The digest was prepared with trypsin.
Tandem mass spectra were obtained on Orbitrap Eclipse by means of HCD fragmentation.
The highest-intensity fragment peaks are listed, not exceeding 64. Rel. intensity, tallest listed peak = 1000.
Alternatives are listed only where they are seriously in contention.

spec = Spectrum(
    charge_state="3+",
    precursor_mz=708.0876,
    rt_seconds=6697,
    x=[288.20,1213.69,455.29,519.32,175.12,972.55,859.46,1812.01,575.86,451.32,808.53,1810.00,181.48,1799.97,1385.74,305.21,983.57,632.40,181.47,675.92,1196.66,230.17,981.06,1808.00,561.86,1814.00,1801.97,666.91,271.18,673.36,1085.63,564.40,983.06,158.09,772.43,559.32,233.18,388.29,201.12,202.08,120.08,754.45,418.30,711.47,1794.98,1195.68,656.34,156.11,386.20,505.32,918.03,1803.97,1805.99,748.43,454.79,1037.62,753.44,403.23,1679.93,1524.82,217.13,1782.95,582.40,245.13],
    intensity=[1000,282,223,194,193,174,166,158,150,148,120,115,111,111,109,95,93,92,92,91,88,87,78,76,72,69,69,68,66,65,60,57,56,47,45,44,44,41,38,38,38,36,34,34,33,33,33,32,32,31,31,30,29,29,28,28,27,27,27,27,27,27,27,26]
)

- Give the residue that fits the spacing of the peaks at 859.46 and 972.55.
  The distance between the peaks is 113.09, which fits the residue mass of leucine or isoleucine (L/I), 113.08.

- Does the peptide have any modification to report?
  Yes. To be listed: a TMTpro tag on the N-terminus and a TMTpro tag on K1.

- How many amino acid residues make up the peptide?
  14 residues.

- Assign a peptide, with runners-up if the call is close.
  1) [TMTpro]-K[TMTpro]GDQILSVNGVDLR | 0.99

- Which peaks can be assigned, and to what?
    175.12 y1
  288.20 y2
  403.23 y3
  559.32 y5
  673.36 y6
  772.43 y7
  859.46 y8
  972.55 y9
  1085.63 y10
  1213.69 y11
  1385.74 y13
  455.29 b3++
  1037.62 b4
  519.32 b4++
  575.86 b5++
  632.40 b6++
  675.92 b7++
  918.03 b12++
  158.09 y1-NH3
  271.18 y2-NH3
  386.20 y3-NH3
  656.34 y6-NH3
  1195.68 y11-H2O
  1196.66 y11-NH3
  666.91 b7-H2O++
  201.12 int LS
  305.21 whole tag

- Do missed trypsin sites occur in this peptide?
  Number missed: 1, directly after K1.

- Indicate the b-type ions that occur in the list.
  b3, b4, b5, b6, b7 and b12.